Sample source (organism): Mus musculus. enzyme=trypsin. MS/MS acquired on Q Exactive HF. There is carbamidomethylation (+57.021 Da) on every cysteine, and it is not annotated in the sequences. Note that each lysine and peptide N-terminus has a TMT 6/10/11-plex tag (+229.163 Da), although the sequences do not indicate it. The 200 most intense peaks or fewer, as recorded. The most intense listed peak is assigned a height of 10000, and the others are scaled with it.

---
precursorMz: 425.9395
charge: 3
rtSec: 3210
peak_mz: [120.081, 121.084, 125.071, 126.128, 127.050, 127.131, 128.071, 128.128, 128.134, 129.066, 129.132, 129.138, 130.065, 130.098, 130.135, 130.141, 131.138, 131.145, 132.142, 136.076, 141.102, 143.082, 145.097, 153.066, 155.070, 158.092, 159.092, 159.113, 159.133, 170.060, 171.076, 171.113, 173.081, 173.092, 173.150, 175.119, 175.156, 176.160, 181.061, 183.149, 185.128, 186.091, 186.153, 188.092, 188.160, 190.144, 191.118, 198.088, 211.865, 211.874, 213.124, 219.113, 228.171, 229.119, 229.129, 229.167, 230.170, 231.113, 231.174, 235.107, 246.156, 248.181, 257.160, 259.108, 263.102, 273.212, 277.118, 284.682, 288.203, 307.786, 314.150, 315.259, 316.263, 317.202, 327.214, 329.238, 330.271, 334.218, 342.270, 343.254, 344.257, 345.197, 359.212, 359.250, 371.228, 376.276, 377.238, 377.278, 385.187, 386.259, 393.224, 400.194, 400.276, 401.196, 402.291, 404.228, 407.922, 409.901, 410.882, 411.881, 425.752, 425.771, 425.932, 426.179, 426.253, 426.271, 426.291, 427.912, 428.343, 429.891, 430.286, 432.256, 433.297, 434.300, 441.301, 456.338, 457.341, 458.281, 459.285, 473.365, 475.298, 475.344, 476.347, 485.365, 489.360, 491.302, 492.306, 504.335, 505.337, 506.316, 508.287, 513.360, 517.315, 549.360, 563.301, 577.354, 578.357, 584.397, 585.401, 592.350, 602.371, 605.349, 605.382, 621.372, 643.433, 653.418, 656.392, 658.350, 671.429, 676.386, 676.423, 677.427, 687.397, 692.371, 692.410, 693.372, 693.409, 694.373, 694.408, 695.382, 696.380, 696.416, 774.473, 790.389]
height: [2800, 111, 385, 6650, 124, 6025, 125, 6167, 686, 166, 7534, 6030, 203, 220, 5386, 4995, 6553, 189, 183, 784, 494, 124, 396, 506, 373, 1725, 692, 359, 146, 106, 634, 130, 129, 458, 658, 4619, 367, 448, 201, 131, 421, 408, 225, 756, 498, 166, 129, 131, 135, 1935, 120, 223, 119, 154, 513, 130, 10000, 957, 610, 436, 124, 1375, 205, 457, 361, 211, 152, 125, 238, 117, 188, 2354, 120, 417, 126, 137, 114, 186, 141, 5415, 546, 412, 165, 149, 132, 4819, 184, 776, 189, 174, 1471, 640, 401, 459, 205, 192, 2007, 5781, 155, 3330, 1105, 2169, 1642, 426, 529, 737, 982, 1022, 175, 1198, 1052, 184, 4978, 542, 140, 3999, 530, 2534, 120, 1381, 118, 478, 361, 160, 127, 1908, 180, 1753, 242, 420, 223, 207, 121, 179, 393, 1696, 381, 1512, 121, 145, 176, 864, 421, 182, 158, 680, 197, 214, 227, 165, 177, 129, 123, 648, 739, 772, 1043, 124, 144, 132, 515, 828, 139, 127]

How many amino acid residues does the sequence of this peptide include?
Peptide length = 8 residues.

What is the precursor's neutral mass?
The expression (m/z − 1.00728) × 3 evaluates to 1274.797 Da.

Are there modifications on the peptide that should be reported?
No reportable modification.

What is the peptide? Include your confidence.
- ILQSTAGK (prob. 99%)

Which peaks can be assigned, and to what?
y1+ (376.276), y2+ (433.297), y3+ (504.335), y4+ (605.382), y5+ (692.410), b1+ (343.254), b2+ (456.338), b3+ (584.397), b4+ (671.429), y1-NH3+ (359.250), y7-H2O++ (458.281), b4-H2O+ (653.418), a1+ (315.259), a2+ (428.343), a4+ (643.433), whole tag (230.170), reporter (126.128), reporter (127.131), reporter (128.128), reporter (128.134), reporter (129.132), reporter (129.138), reporter (130.135), reporter (130.141), reporter (131.138), reporter (131.145), reporter isotope (132.142), whole tag isotope (231.174), a1+ isotope (316.263), b1+ isotope (344.257), y1+ isotope (377.278), y2+ isotope (434.300), b2+ isotope (457.341), y3+ isotope (505.337), b3+ isotope (585.401)

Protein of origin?
Maleylacetoacetate isomerase (Gstz1, Q9WVL0), residues 145 to 152.

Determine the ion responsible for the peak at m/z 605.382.
m/z 605.382, ion y4+, the last 4 residues (TAGK), charge 1+.